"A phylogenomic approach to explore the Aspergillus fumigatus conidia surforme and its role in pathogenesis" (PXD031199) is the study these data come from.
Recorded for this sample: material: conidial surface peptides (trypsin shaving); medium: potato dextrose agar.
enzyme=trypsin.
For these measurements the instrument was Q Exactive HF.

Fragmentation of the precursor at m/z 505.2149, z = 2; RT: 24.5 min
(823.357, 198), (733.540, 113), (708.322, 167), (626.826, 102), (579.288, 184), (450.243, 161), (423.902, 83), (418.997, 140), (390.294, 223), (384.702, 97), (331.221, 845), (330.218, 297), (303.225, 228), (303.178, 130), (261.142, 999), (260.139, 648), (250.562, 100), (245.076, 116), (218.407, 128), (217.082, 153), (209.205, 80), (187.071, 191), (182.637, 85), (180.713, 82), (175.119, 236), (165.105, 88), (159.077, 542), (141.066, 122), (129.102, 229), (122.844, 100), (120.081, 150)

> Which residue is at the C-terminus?
The residue is arginine (R).

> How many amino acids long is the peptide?
Number of residues: 8.

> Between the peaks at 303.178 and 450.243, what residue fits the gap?
For a gap of 147.065, the match is phenylalanine (F), with residue mass 147.068.

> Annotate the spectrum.
175.119 -> y1 +R, 303.178 -> y2 +Q, 450.243 -> y3 +F, 579.288 -> y4 +E, 823.357 -> y6 +DE, 187.071 -> b2 +DA, 159.077 -> a2, 120.081 -> imm. F

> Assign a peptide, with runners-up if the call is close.
DADEEFQR
Probability correct: 99%

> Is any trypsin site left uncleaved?
No missed cleavages.